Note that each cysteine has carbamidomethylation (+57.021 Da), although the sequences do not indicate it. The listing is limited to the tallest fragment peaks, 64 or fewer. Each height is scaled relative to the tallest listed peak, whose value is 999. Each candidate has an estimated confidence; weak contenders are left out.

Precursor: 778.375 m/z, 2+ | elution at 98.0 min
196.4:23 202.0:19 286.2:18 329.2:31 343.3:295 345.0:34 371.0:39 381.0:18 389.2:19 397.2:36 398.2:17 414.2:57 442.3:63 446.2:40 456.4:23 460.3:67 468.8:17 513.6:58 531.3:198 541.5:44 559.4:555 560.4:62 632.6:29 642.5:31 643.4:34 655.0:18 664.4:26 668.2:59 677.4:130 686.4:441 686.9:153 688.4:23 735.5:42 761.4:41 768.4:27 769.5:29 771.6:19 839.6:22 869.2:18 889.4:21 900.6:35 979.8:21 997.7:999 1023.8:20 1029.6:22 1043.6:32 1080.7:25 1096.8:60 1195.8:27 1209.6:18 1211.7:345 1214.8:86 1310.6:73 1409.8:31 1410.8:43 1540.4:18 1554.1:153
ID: ALCDVPEEEGLPVK
ID confidence: 99%
Modifications: only the fixed ones; Formula: C67H110N16O24S; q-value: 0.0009; Protein: Quinone interacting membrane bound oxidoreductase, subunit B (qmoB, A0A975GFQ6); Species: Desulfonema limicola; Residues the ladder does not order: A1-L2
Fragment annotation: y3+ at 343.3, b4-H2O+ at 442.3, y4+ at 456.4, b4+ at 460.3, y5+ at 513.6, a5+ at 531.3, b5-H2O+ at 541.5, b5+ at 559.4, b5+ isotope at 560.4, y6+ at 642.5, y12-H2O++ at 677.4, y12++ at 686.4, b7-NH3+ at 768.4, prec-H2O++ at 769.5, y8+ at 900.6, y9+ at 997.7, b9+ at 1043.6, y10+ at 1096.8, y11+ at 1211.7, b12+ at 1310.6, b13+ at 1409.8

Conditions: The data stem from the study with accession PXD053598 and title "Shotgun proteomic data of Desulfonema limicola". Sample organism: Desulfonema limicola str. Jadebusen. Proteogenomic study of substrate-dependent catabolic and regulatory networks in the sulfate-reducing family Desulfobacteraceae. This dataset covers shotgun proteomes (soluble fraction) of Desulfonema limicola grown anaerobically with different organic substrates, here butyrate and a fatty acid mix, in biological replicates. Sample conditions: strain: Jadebusen; material: cells; extract: whole-cell urea/thiourea lysate, tryptic in-solution digest (shotgun). Protease used: trypsin. Measurements were performed with Bruker Daltonics amaZon series as the instrument. Expect fragment mass errors of up to 0.5 m/z.